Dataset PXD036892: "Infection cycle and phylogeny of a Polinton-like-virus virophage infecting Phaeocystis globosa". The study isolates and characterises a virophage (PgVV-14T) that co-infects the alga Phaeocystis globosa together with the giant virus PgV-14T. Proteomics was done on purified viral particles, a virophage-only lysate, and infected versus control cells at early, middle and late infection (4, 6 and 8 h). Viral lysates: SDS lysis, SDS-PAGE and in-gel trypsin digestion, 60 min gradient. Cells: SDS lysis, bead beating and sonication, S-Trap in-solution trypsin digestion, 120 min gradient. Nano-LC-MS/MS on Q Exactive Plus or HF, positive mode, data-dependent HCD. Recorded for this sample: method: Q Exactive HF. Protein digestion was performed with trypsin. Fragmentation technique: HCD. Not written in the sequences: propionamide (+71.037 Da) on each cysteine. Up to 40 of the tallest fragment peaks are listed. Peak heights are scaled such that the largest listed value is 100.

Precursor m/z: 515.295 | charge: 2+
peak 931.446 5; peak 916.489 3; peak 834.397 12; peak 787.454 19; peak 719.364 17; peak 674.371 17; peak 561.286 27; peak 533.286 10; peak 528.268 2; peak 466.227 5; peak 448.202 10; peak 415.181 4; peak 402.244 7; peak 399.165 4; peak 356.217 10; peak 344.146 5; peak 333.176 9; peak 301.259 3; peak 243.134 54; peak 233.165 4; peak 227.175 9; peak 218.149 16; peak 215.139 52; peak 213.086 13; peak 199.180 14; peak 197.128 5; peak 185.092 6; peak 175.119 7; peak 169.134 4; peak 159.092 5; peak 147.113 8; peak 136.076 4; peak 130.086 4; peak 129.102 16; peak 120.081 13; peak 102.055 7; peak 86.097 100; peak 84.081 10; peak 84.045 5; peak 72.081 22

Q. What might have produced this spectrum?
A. LELIIDDAK
Reliability: 0.99

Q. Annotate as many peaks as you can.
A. 84.045 imm E-H2O, 84.081 imm K-NH3, 86.097 imm L/I, 102.055 imm E, 129.102 y(1)-H2O, 130.086 y(1)-NH3, 147.113 y(1), 199.180 int LI-CO, 215.139 a(2), 218.149 y(2), 227.175 int LI, 243.134 b(2), 333.176 y(3), 344.146 int IDD, 356.217 b(3), 415.181 int IDDA, 448.202 y(4), 561.286 y(5), 674.371 y(6), 787.454 y(7), 916.489 y(8)

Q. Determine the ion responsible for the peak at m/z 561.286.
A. You are looking at y(5) at m/z 561.286, which corresponds to the last 5 residues (IDDAK), charge 1+.

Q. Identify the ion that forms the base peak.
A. m/z 86.097 represents imm L/I, namely the immonium ion of leucine or isoleucine.